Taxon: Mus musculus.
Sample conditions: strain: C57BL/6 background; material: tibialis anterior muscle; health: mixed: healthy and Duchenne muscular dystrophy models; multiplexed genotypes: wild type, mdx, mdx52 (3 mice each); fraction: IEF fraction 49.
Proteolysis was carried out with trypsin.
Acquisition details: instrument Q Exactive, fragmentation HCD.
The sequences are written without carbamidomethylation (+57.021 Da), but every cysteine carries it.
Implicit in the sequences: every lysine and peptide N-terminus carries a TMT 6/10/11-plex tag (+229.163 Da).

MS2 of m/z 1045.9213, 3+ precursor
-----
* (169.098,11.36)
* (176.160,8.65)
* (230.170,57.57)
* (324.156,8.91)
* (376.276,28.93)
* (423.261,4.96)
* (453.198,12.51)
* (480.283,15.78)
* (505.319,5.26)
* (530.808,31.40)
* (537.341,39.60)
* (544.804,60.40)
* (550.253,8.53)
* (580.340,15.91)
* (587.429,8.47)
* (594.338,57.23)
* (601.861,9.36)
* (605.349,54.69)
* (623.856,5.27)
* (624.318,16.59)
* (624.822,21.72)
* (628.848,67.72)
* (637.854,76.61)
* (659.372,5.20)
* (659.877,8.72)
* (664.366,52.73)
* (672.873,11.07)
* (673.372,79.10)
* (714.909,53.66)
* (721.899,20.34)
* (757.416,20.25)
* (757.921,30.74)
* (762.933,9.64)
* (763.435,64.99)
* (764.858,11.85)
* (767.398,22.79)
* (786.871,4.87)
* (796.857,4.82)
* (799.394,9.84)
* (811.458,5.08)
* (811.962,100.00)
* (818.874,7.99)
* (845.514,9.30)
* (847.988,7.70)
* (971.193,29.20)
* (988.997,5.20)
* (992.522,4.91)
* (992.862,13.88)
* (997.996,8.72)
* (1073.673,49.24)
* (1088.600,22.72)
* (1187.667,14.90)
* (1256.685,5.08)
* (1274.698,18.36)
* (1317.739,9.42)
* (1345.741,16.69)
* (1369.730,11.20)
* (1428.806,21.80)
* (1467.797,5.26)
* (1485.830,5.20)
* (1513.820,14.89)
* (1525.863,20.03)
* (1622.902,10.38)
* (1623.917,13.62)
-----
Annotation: 376.28 is y1+ +K | 505.32 is y2+ +E | 1073.67 is y5+ +PNK | 537.34 is y5++ | 601.86 is y6++ +E | 1428.81 is y8+ +PE | 714.91 is y8++ | 1525.86 is y9+ +P | 763.44 is y9++ | 811.96 is y10++ +P | 587.43 is b1+ +K | 845.51 is b3+ +EE | 423.26 is b3++ | 480.28 is b4++ +N | 1088.60 is b5+ +E | 544.80 is b5++ | 1187.67 is b6+ +V | 594.34 is b6++ | 1274.70 is b7+ +S | 637.85 is b7++ | 1345.74 is b8+ +A | 673.37 is b8++ | 721.90 is b9++ +P | 1513.82 is b10+ +A | 757.42 is b10++ | 1256.69 is b7-H2O+ | 628.85 is b7-H2O++ | 664.37 is b8-H2O++ | 1317.74 is a8+ | 1485.83 is a10+ | 169.10 is int AP | 324.16 is int PPE | 453.20 is int PPEE | 550.25 is int PPPEE | 230.17 is tag ion | 757.92 is b10++ isotope
Possible identities:
1. KEENEVSAPAPPPEEPNKEK	high
Formula: C127[13C]16H231N29[15N]4O44 | Calculated mass: 3134.7271 Da | Bonds covered: 15 of 19 | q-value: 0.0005 | Measured neutral mass: 3134.742 Da